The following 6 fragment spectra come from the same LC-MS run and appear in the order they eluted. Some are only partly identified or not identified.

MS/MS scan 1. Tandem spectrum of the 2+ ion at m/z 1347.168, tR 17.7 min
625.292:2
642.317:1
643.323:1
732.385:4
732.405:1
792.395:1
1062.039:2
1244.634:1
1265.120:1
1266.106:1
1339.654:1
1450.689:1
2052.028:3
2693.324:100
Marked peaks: y7 = 732.385, y20 = 2052.028, y21²⁺ +A = 1062.039, b7 = 642.317, b15 = 1450.689, b7-NH3 = 625.292, b9-H2O = 792.395, b26-H2O²⁺ = 1265.120, parent = 2693.324
Interpretation: VNAGQTAPAQQGQAQPGQTQPGTTTKQ (0.60)

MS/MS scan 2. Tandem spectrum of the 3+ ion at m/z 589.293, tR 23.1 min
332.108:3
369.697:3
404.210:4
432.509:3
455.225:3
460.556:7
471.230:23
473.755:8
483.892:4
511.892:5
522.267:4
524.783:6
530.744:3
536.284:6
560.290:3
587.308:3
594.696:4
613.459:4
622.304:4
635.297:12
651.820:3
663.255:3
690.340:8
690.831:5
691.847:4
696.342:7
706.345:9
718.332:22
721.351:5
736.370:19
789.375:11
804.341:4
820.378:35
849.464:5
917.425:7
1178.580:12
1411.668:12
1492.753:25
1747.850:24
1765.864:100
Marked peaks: y6 = 718.332, y7 +A = 789.375, y8 +Q = 917.425, b4 = 471.230, b7 +PPA = 736.370, b8 +L = 849.464, b10²⁺ +QA = 524.783, y13-H2O²⁺ = 696.342
Interpretation: REANPPALQAPTETDR (0.90)

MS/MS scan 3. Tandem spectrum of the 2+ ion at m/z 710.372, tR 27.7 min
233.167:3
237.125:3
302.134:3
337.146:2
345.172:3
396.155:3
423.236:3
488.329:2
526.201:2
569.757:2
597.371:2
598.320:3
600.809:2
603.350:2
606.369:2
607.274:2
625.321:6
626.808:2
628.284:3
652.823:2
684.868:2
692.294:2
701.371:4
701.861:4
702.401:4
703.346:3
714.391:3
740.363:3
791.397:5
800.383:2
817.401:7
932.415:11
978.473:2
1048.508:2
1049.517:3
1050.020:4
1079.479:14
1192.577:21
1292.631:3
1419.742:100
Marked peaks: y3 +FTR = 423.236, y5²⁺ +HE = 345.172, y6 +Q = 817.401, y7 +D = 932.415, y8 +F = 1079.479, y9 +L = 1192.577, b4 = 488.329, b5 +D = 603.350, y6-NH3 = 800.383, b6-NH3 = 714.391, parent-H2O²⁺ = 701.371, parent-NH3²⁺ = 701.861, parent = 1419.742
Interpretation: KVLFDQHEFTR (0.99)

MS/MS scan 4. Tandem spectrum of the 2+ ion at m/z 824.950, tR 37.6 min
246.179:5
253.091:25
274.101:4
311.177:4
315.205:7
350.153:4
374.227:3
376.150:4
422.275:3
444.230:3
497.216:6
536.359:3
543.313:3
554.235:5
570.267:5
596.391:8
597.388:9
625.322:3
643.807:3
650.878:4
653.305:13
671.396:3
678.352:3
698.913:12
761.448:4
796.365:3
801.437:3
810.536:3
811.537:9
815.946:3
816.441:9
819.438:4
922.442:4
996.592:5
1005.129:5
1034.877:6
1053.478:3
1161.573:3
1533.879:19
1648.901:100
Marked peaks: y5 = 596.391, y8 +WTL = 996.592, y12²⁺ = 698.913, y13 +H = 1533.879, b2 +DH = 253.091, b4 +PF = 497.216, b5 +G = 554.235, b6 +V = 653.305, parent-H2O²⁺ = 815.946, parent-NH3²⁺ = 816.441, parent = 1648.901, internal PPVK = 422.275
Interpretation: DHPFGVWTLPPVKR (0.90)

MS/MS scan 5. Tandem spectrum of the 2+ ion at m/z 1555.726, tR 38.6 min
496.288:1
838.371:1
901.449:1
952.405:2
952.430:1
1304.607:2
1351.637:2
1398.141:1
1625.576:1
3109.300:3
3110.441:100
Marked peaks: y7 = 838.371, y9 +GG = 952.405, b10 = 901.449, parent = 3110.441
Interpretation: AFVDAPVSGGQAGAESGQLTIMAGGDQAAYDR (0.60)

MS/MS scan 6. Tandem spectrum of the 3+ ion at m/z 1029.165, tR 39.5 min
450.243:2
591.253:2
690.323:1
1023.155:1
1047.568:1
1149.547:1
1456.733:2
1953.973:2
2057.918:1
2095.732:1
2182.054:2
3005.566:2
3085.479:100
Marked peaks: y3 +FQR = 450.243, y13 = 1456.733, y17 = 1953.973, y19 +ID = 2182.054, b6 = 591.253, b7 +V = 690.323, parent-H2O³⁺ = 1023.155, parent = 3085.479
Interpretation: NANSGFVVDIDPERDYPGHPLAGVDFQR (0.60)

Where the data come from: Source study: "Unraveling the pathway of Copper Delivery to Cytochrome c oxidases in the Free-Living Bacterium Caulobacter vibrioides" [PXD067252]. The analysed material came from Caulobacter vibrioides NA1000. Conditions of this sample: strain: NA1000; material: whole cells. Digestion enzyme: trypsin. Instrument used: timsTOF Pro.